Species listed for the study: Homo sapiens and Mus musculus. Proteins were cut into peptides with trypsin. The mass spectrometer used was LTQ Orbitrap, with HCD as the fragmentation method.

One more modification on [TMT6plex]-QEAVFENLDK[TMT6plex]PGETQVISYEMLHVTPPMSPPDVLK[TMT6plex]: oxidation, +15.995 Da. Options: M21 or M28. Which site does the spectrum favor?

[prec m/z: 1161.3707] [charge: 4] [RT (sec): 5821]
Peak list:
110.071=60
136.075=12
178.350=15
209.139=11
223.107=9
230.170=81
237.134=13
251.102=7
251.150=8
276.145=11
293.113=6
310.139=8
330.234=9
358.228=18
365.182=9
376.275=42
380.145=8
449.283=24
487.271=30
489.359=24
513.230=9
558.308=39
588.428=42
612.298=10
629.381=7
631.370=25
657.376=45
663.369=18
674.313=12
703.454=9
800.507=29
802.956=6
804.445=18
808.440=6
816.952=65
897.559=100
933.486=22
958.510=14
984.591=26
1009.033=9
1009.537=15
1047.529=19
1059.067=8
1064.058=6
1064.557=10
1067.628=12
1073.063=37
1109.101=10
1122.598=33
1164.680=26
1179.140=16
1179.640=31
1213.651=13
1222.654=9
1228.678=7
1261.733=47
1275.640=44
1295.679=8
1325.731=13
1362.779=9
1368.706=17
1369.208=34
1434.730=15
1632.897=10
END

Localization to M28 is in line with y10++ at 663.369, y9 at 1228.678 and y10 at 1325.731; localization to M21 is not. Site assignment: M28 ([TMT6plex]-QEAVFENLDK[TMT6plex]PGETQVISYEMLHVTPPM[Oxidation]SPPDVLK[TMT6plex]).

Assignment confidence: probable, 90%
Matched peaks: 897.559 (y6), 230.170 (tag ion), 816.952 (b10++), 110.071 (immonium H), 1261.733 (y10-CH4SO), 657.376 (b4), 1275.640 (b9), 376.275 (y1), 588.428 (y3), 558.308 (b3), 1073.063 (b15++), 1369.208 (b20++ isotope), 1122.598 (b16++), 1179.640 (b17++ isotope), 487.271 (b2), 800.507 (y5), 984.591 (y7), 1164.680 (y9-CH4SO), 631.370 (y10-CH4SO++), 489.359 (y2), 449.283 (y6++), 933.486 (b6), 1047.529 (b7), 804.445 (b5), 663.369 (y10++), 358.228 (b1), 1368.706 (b20++), 1179.140 (b17++), 1009.537 (y16-H2O++), 958.510 (b13++), 1213.651 (b18-H2O++), 1325.731 (y10), 237.134 (int HV), 136.075 (immonium Y), 1067.628 (y8-CH4SO), 209.139 (int HV-CO), 1632.897 (b10), 1064.557 (b15-NH3++), 612.298 (int PGETQV), 1362.779 (y11-CH4SO), 223.107 (int SY-CO), 513.230 (int PGETQ), 1222.654 (b18++), 703.454 (y4), 330.234 (a1), 1009.033 (b14++), 310.139 (int PPD), 380.145 (int SYE), 251.150 (int LH), 1295.679 (b19-NH3++), 1228.678 (y9), 629.381 (a4), 251.102 (int SY), 808.440 (b10-NH3++), 293.113 (int YE), 1064.058 (b15-H2O++)